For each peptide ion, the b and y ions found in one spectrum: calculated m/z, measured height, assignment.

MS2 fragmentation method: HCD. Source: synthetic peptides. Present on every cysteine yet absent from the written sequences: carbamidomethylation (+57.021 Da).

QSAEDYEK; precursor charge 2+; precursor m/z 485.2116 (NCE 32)
147.113	93	y(1)
276.155	33	y(2)
377.666	11	y(6)++
439.219	56	y(3)
554.246	100	y(4)
683.288	64	y(5)
754.325	69	y(6)
841.357	36	y(7)

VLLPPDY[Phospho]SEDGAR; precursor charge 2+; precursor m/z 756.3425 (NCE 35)
175.119	12	y(1)
213.160	26	b(2)
303.178	28	y(3)
418.204	3	y(4)
545.198	65	y(9)++
593.724	100	y(10)++
877.309	9	y(7)
992.336	14	y(8)
1089.388	30	y(9)
1186.441	21	y(10)

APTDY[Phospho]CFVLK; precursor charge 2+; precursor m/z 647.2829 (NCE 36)
147.113	97	y(1)
169.097	52	b(2)
260.197	91	y(2)
270.145	7	b(3)
359.265	27	y(3)
385.172	9	b(4)
506.334	16	y(4)
512.714	3	y(7)++
563.238	9	y(8)++
611.764	89	y(9)++
628.201	8	b(5)
666.364	22	y(5)
788.232	21	b(6)
909.394	48	y(6)
935.300	22	b(7)
1024.421	68	y(7)
1125.469	100	y(8)
1222.521	6	y(9)

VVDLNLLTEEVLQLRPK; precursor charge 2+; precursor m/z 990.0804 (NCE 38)
147.113	4	y(1)
199.144	26	b(2)
244.166	12	y(2)
314.171	88	b(3)
400.267	16	y(3)
427.255	11	b(4)
513.351	14	y(4)
541.298	14	b(5)
556.327	2	y(9)++
641.409	20	y(5)
654.382	18	b(6)
754.493	29	y(6)
767.466	1	b(7)
853.562	28	y(7)
868.501	4	b(15)++
982.604	36	y(8)
1111.647	38	y(9)
1212.695	100	y(10)
1325.779	73	y(11)
1438.863	21	y(12)
1552.906	17	y(13)
1781.017	4	y(15)

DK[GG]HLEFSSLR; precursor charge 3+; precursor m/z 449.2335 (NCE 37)
175.119	51	y(1)
231.637	1	y(4)++
288.203	23	y(2)
305.171	2	y(5)++
375.235	43	y(3)
426.235	1	y(7)++
462.267	100	y(4)
494.764	23	y(8)++
609.336	80	y(5)
737.358	2	b(5)
738.378	50	y(6)
851.462	46	y(7)
988.521	11	y(8)

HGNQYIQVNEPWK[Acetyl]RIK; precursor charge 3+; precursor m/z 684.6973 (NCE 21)
147.113	9	y(1)
195.088	21	b(2)
357.172	9	b(6)++
421.201	6	b(7)++
435.271	50	y(6)++
470.735	14	b(8)++
527.757	7	b(9)++
556.814	8	y(8)++
592.278	27	b(10)++
600.253	6	b(5)
606.348	5	y(9)++
670.378	22	y(10)++
713.337	18	b(6)
808.451	6	y(12)++
841.395	33	b(7)
869.536	43	y(6)
872.481	9	y(13)++
929.502	61	y(14)++
940.464	9	b(8)
953.490	20	b(15)++
958.013	100	y(15)++
1112.621	7	y(8)
1183.549	18	b(10)

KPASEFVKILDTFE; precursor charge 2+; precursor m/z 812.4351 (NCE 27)
148.060	25	y(1)
226.155	50	b(2)
295.129	75	y(2)
614.850	75	b(11)++
624.288	25	y(5)
665.374	75	b(12)++
738.909	100	b(13)++
748.388	50	y(13)++
759.404	100	b(7)
865.467	25	y(7)
887.499	50	b(8)
1000.583	50	b(9)
1113.667	25	b(10)
1228.694	25	b(11)

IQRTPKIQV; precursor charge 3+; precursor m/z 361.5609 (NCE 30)
118.086	58	y(1)
199.629	12	b(3)++
242.150	29	b(2)
246.145	13	y(2)
250.153	9	b(4)++
298.679	12	b(5)++
359.229	6	y(3)
362.727	100	b(6)++
398.251	18	b(3)
419.269	54	b(7)++
421.266	9	y(7)++
483.298	28	b(8)++
485.296	50	y(8)++
499.299	29	b(4)
584.377	9	y(5)
724.446	78	b(6)

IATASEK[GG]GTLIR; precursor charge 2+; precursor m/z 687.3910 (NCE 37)
175.119	32	y(1)
185.128	34	b(2)
286.176	15	b(3)
288.203	17	y(2)
401.287	7	y(3)
465.772	2	y(7)++
502.335	11	y(4)
509.288	6	y(8)++
544.807	3	y(9)++
559.356	67	y(5)
801.494	42	y(6)
930.537	32	y(7)
1017.569	100	y(8)
1088.606	47	y(9)
1189.654	46	y(10)
1260.691	18	y(11)